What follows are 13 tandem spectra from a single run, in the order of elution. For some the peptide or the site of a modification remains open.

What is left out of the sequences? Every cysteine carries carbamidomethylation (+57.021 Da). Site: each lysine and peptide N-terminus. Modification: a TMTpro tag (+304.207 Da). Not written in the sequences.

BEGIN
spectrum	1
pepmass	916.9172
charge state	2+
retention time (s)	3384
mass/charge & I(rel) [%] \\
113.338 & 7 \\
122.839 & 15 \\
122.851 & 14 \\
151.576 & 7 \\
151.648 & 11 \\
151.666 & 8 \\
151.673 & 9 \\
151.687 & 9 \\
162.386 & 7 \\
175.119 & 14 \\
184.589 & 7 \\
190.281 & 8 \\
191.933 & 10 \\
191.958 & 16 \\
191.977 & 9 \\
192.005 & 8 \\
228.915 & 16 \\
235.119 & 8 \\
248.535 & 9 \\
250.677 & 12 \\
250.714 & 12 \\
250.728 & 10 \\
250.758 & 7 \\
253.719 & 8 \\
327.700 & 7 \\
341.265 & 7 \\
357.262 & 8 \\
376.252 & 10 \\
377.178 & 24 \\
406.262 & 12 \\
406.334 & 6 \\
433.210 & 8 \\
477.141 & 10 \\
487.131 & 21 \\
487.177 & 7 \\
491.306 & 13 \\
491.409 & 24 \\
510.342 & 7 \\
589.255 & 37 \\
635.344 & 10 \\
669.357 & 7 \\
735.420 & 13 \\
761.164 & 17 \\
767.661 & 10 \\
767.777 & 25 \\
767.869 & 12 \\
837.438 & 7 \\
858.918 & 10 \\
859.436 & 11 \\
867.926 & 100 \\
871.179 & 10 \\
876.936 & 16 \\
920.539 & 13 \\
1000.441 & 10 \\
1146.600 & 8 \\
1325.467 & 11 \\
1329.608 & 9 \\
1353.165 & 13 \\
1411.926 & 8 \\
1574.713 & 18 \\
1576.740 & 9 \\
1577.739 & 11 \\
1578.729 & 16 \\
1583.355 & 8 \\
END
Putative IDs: {"TLTDEVNS[Phospho]PDSDR": "likely"}
Measured neutral mass: 1831.820 Da
Annotated peaks: y1 175.119 | y3 377.178 | y5 589.255 | b1 406.262 | b4 735.420 | y9-H3PO4 1000.441 | b8-H3PO4 1146.600 | parent-H3PO4 2+ 867.926

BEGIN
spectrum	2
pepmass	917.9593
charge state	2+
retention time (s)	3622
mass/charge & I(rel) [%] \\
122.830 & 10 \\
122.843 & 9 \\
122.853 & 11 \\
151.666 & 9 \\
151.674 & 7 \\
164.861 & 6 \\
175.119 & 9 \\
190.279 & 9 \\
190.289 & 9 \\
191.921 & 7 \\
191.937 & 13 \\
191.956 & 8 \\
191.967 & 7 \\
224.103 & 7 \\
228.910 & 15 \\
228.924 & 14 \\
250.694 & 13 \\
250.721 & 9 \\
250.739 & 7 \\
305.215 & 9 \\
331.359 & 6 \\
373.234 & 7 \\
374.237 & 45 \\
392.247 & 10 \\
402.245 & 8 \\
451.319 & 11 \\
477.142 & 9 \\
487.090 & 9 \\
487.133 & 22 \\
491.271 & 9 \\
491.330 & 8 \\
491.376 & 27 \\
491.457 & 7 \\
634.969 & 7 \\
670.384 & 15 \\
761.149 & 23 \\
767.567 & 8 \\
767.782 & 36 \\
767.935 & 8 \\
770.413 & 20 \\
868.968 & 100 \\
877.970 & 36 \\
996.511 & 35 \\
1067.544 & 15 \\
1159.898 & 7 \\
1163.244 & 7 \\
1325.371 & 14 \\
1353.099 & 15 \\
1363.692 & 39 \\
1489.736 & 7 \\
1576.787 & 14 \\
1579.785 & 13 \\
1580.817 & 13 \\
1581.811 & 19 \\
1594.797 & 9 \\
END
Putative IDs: {"S[Phospho]PAQAPEPAAEGLGR": "very likely"}
Mass error: +5.1 ppm | Backbone bonds with an ion: 6 of 14 | Measured neutral mass: 1833.904 Da | Order not shown by the fragments: P2-Q4, P6-E7, P8-E11, G12-G14
Annotated peaks: y1 175.119 | y4 402.245 | y8 770.413 | y10 996.511 | y11 1067.544 | y14 1363.692 | b4-H3PO4 670.384 | parent-H3PO4 2+ 868.968 | whole tag 305.215

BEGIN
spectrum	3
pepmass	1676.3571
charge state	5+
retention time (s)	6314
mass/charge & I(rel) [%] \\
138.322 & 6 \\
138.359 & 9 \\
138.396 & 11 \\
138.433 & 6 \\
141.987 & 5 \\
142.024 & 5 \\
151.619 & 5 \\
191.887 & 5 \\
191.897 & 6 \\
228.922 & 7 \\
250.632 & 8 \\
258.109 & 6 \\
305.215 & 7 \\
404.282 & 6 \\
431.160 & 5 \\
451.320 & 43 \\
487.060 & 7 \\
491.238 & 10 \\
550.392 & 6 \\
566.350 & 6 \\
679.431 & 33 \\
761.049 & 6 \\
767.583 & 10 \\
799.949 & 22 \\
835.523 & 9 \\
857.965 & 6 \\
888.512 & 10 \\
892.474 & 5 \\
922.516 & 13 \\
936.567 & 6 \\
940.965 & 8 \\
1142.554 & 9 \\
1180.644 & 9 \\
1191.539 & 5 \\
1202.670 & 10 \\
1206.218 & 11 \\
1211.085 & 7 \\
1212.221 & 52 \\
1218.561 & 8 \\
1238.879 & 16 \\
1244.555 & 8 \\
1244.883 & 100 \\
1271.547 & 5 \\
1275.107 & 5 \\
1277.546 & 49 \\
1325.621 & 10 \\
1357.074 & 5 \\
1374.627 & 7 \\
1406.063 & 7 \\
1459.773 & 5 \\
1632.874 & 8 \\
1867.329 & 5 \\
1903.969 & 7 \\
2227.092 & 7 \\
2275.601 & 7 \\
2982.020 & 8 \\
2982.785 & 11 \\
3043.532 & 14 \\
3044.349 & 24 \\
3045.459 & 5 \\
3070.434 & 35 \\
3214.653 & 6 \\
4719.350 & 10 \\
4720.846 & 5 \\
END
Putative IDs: not identified
Measured neutral mass: 8376.749 Da

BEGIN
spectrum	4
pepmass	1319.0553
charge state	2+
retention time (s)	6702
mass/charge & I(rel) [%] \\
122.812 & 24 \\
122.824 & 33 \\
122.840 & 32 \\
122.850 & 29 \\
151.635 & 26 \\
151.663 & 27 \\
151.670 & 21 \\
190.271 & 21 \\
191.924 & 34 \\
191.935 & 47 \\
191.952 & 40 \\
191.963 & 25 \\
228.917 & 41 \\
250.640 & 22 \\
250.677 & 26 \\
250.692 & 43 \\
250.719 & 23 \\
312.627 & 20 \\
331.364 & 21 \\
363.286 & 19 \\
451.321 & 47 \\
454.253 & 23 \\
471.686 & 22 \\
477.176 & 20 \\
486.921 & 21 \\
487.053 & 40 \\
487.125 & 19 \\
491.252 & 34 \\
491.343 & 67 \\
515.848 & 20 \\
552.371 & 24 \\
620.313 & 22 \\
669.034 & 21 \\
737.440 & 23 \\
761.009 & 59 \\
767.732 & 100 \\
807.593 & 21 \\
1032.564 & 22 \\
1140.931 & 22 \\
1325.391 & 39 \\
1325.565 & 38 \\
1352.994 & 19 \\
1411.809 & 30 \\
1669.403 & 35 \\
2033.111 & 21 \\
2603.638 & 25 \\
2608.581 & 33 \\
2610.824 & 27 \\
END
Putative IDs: no peptide assigned
Measured neutral mass: 2636.096 Da

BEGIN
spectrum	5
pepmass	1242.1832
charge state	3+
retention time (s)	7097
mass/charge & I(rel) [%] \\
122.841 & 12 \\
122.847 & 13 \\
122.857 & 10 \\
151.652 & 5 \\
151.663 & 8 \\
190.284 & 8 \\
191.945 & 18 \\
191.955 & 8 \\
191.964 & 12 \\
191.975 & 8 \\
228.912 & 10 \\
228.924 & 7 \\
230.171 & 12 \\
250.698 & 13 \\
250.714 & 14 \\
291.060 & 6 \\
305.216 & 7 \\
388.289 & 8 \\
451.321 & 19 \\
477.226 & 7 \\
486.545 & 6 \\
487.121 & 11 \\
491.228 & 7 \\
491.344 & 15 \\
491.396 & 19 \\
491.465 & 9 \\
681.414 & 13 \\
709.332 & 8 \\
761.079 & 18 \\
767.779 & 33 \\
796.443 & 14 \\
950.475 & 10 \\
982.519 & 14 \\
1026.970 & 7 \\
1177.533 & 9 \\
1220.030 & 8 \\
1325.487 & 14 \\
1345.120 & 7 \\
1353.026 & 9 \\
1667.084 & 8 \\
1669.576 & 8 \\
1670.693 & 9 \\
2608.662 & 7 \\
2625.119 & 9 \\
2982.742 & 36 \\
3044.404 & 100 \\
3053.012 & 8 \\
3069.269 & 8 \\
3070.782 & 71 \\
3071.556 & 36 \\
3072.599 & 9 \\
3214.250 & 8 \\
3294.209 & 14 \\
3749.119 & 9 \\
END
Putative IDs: {"DSSDLQS[Phospho]S[Phospho]HCTLDEACEDLDWDTEK": "toss-up", "DSSDLQS[Phospho]SHCT[Phospho]LDEACEDLDWDTEK": "long shot", "DSSDLQSS[Phospho]HCT[Phospho]LDEACEDLDWDTEK": "long shot"}
The site of the modification is ambiguous.
Measured neutral mass: 3723.528 Da
Annotated peaks, assuming the first: y1 451.321 | y3 681.414 | y4 796.443 | y5 982.519 | b4 709.332 | b6 950.475 | whole tag 305.216

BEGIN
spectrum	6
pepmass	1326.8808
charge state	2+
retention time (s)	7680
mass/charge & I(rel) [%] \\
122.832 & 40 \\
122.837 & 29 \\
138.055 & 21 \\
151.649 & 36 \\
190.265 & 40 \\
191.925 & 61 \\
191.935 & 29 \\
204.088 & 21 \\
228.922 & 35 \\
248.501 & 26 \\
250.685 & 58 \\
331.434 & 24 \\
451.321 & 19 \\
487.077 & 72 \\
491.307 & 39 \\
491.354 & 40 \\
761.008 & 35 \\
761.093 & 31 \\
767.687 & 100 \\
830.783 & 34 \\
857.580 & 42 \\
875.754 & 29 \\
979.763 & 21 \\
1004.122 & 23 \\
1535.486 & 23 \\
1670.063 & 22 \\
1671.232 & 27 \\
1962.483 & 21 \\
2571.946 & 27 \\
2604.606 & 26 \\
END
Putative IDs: no confident match
Measured neutral mass: 2651.747 Da

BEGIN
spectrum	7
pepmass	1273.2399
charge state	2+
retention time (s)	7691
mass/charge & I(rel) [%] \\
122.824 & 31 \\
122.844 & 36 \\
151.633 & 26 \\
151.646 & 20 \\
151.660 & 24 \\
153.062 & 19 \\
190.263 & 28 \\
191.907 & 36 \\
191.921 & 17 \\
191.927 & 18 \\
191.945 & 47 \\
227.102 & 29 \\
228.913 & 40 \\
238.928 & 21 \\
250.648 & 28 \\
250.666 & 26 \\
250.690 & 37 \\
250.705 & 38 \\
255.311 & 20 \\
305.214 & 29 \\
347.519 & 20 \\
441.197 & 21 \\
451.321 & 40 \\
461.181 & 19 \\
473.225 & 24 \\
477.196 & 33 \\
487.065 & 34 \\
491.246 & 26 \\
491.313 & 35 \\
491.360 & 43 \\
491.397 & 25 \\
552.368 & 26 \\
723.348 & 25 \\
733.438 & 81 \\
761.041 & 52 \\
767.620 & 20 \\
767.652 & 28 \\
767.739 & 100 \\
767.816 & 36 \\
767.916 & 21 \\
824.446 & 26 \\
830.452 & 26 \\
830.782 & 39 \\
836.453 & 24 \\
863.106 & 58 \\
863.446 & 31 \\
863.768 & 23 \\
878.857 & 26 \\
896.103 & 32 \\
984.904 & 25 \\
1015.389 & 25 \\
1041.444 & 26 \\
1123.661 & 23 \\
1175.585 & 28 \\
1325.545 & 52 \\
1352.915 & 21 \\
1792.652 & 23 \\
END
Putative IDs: no peptide assigned
Measured neutral mass: 2544.465 Da

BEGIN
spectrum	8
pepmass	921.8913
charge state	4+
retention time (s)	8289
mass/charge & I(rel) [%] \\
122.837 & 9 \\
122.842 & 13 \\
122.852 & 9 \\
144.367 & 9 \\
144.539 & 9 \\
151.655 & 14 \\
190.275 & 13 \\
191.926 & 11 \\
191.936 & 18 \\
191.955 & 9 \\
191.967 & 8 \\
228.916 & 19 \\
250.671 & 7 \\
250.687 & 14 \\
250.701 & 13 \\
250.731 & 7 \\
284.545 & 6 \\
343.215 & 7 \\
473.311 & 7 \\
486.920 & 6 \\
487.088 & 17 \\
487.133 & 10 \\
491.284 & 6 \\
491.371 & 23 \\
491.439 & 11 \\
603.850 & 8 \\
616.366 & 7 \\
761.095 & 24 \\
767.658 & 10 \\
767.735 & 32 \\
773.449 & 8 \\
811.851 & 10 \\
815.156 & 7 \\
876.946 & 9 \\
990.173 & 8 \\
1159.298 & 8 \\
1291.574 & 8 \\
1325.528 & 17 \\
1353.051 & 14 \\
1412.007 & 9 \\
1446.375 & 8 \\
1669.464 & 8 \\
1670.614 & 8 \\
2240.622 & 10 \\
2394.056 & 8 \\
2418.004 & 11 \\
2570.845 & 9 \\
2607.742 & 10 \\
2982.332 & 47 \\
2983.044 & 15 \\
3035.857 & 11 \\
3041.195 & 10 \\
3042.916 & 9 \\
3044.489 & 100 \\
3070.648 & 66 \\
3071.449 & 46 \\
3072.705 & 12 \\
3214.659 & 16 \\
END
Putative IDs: unidentified
Measured neutral mass: 3683.536 Da

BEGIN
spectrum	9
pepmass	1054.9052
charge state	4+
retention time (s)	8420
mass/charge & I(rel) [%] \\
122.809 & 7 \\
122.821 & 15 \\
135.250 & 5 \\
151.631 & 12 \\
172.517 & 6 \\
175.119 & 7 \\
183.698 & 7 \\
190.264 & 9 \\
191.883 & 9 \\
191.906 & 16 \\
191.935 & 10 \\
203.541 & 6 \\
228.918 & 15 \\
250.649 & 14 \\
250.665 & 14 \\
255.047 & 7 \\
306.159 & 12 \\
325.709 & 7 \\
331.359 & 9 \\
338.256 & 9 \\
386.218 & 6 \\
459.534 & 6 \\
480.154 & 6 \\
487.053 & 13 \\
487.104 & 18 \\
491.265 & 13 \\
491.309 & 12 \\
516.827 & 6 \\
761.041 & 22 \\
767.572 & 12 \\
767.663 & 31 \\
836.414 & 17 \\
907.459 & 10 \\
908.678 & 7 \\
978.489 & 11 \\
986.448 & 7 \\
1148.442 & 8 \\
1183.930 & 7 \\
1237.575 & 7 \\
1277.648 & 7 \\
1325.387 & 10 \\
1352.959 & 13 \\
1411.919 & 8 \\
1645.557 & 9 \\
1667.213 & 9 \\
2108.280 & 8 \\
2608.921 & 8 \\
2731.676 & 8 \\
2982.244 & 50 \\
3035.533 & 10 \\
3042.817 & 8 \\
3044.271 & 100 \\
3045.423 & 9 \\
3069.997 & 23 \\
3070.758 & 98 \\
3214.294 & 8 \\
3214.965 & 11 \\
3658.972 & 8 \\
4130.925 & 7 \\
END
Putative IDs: no reliable match
Measured neutral mass: 4215.592 Da

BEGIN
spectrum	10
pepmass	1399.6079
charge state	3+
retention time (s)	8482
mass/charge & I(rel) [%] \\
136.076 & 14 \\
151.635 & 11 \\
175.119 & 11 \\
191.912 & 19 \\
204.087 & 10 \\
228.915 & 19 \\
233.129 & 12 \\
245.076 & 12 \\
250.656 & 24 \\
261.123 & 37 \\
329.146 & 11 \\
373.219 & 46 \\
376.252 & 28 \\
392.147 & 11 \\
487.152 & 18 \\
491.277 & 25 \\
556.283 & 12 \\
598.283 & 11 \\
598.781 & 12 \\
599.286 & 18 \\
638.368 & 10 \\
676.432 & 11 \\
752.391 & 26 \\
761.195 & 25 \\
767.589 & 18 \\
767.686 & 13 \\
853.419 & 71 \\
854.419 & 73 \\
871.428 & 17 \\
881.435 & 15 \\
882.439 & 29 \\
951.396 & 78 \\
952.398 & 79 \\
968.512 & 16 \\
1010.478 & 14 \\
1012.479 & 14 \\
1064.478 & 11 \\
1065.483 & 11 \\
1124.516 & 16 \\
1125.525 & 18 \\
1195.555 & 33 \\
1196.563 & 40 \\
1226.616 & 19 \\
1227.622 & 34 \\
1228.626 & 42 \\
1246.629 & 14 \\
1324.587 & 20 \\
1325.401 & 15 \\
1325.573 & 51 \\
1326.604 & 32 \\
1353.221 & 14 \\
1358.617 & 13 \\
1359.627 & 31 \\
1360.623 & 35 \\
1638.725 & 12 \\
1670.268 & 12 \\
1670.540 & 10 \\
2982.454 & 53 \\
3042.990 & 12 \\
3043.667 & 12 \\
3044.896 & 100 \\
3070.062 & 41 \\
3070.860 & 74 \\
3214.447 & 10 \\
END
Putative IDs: unidentified
Measured neutral mass: 4195.802 Da

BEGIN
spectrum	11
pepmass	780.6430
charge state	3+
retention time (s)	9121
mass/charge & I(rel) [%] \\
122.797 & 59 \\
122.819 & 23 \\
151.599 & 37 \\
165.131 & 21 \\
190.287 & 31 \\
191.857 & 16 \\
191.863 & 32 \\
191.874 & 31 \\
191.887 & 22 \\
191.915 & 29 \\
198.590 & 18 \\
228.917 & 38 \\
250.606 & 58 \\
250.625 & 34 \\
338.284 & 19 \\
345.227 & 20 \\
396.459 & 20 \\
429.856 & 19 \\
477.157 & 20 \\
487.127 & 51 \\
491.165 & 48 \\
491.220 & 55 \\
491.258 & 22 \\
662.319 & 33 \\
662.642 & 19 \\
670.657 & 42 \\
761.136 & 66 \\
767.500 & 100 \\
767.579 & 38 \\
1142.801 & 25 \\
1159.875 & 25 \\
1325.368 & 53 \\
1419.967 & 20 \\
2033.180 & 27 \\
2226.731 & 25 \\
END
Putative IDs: unknown
Measured neutral mass: 2338.907 Da

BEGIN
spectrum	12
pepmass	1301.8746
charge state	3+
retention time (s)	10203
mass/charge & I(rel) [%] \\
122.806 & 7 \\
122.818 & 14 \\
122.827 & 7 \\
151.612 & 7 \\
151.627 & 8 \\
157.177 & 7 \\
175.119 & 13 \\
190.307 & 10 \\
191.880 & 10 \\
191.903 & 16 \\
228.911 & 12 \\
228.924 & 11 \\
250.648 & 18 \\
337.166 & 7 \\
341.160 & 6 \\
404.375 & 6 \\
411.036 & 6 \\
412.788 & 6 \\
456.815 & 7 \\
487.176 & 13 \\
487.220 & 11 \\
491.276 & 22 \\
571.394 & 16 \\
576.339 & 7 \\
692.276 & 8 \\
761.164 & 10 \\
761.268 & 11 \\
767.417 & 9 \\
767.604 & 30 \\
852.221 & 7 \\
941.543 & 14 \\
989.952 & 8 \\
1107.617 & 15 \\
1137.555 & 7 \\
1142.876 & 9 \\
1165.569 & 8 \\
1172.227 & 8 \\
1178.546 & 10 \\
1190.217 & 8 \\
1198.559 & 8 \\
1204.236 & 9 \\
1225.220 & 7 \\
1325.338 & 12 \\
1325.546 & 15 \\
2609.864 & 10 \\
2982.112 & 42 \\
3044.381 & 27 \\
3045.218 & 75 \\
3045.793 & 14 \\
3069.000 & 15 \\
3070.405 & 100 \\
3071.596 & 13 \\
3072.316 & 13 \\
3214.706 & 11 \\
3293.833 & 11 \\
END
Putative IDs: unknown
Measured neutral mass: 3902.602 Da

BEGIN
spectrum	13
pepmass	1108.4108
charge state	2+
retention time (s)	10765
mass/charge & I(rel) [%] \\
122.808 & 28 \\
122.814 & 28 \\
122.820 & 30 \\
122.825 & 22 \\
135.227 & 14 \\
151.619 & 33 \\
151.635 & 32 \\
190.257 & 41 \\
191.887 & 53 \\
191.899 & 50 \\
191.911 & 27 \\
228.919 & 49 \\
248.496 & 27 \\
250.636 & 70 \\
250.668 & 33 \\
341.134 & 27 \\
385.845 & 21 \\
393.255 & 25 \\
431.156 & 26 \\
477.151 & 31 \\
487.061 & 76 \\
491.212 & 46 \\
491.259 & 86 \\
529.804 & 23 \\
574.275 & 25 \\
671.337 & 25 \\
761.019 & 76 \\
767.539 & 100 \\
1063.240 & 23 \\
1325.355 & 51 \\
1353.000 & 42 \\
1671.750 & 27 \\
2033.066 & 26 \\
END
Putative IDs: no peptide assigned
Measured neutral mass: 2214.807 Da

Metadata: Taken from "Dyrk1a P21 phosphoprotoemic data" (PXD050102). Taxon: Mus musculus. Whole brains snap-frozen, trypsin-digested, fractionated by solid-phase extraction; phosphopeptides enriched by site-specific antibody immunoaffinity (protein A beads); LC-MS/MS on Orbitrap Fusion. Proteins were cut into peptides with trypsin. Data were collected with HCD fragmentation on Orbitrap Fusion.